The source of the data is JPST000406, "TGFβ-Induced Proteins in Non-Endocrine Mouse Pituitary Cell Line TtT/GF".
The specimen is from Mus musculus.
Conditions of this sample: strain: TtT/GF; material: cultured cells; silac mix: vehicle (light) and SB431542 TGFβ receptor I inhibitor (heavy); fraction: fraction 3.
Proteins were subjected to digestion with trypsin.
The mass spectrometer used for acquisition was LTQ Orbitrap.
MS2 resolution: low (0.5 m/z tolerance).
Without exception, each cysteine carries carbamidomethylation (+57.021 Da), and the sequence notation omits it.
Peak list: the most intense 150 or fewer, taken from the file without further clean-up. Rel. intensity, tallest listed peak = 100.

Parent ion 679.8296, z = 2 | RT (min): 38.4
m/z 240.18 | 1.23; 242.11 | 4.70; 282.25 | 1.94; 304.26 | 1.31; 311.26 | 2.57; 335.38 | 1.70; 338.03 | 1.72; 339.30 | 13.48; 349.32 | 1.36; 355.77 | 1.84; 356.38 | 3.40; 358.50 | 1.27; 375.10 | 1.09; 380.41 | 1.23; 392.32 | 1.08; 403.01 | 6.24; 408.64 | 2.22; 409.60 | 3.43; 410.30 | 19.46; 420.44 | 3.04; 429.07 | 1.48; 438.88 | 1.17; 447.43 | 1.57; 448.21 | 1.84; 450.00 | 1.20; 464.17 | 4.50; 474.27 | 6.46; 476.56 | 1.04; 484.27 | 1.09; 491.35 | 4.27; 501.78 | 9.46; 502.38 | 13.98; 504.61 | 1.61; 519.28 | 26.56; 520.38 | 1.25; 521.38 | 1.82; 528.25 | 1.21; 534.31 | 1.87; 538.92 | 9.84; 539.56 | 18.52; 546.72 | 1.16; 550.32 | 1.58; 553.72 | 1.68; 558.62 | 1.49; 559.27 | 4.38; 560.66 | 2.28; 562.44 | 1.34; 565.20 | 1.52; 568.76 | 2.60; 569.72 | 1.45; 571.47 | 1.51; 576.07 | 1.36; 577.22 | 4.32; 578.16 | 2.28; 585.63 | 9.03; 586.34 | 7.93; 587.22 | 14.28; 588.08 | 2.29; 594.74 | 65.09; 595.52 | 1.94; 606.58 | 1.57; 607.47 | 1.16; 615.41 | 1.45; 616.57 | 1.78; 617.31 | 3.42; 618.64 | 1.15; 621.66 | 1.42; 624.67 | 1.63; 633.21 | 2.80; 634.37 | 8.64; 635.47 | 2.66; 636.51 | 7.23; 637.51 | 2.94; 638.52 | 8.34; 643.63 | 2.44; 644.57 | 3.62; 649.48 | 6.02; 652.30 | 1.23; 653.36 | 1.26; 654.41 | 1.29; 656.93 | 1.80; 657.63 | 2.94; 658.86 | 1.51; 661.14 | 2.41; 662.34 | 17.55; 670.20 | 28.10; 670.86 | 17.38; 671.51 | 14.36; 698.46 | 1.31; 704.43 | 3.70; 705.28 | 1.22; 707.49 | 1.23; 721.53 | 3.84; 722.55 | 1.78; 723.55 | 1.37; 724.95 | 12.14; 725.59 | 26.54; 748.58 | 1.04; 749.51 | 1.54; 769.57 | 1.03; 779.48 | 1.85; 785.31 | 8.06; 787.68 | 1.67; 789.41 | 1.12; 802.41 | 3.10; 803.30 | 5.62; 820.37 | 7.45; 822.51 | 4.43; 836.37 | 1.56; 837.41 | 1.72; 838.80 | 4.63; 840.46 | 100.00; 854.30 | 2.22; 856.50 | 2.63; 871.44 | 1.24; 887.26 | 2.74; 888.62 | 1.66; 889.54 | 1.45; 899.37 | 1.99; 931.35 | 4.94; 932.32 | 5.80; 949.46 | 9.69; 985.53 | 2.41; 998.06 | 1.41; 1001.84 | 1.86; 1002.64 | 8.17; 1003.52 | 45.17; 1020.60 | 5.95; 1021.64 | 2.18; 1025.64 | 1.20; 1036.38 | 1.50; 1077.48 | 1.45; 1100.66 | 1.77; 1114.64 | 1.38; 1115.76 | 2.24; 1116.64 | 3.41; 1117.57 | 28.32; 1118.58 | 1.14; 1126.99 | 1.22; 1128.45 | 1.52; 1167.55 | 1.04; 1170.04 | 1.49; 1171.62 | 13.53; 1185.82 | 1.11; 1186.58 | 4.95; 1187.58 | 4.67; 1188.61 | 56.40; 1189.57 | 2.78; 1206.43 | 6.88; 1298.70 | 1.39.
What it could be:
1. AVANYDSVEAGEK(+6.02) - 0.99
PTMs: a heavy SILAC label on K13
Precursor mass error: -0.8 ppm
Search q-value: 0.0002
Protein match: Peroxisomal multifunctional enzyme type 2 (Hsd17b4, P51660)
Residues: 69-81
Organism: Mus musculus
Residues whose order the peaks leave open: A1-V2, G11-K13
Explained peaks:
242.11: b3
339.30: y3
356.38: b4
410.30: y4
491.35: a5
502.38: b5-NH3 or y9++
519.28: b5
520.38: b5 13C
559.27: y10++
594.74: y11++
617.31: b6-NH3
634.37: b6
635.47: b6 13C
638.52: y6
670.86: parent-H2O++
704.43: b7-NH3
705.28: b7-NH3 13C
725.59: y7
802.41: b8-H2O
820.37: b8
822.51: y8-H2O
840.46: y8
949.46: b9
985.53: y9-H2O
1002.64: b10-H2O
1003.52: y9
1020.60: b10
1021.64: b10 13C
1117.57: y10
1118.58: y10 13C
1171.62: y11-NH3
1188.61: y11